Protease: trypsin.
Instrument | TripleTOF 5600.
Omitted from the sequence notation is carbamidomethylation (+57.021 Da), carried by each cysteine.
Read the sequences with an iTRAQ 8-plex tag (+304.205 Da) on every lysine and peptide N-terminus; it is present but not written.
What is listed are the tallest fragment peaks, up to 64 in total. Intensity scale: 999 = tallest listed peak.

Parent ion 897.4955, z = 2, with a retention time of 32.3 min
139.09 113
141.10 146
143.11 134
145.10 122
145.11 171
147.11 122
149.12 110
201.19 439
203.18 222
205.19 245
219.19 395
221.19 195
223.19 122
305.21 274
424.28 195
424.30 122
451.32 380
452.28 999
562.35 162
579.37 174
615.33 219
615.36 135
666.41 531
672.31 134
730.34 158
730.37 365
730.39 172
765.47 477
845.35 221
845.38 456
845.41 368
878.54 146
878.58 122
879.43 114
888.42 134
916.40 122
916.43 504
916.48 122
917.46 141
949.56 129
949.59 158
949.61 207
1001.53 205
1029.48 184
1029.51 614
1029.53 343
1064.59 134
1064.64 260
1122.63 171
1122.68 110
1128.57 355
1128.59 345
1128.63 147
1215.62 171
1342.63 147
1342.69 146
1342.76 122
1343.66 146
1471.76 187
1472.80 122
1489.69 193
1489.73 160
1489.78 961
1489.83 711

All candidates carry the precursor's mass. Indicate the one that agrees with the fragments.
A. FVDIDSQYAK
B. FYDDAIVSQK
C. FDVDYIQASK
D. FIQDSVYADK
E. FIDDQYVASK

Answer: B
Counting the matched b and y ions gives 5 for A, 16 for B, 5 for C, 5 for D and 5 for E.

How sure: 99%
Peak identities: 305.21 = whole tag; 424.28 = a1; 451.32 = y1; 452.28 = b1; 562.35 = y2-NH3; 579.37 = y2; 615.33 = b2; 666.41 = y3; 730.37 = b3; 765.47 = y4; 845.41 = b4; 878.58 = y5; 916.43 = b5; 949.59 = y6; 1029.51 = b6; 1064.64 = y7; 1128.59 = b7; 1215.62 = b8; 1342.69 = y9; 1343.66 = b9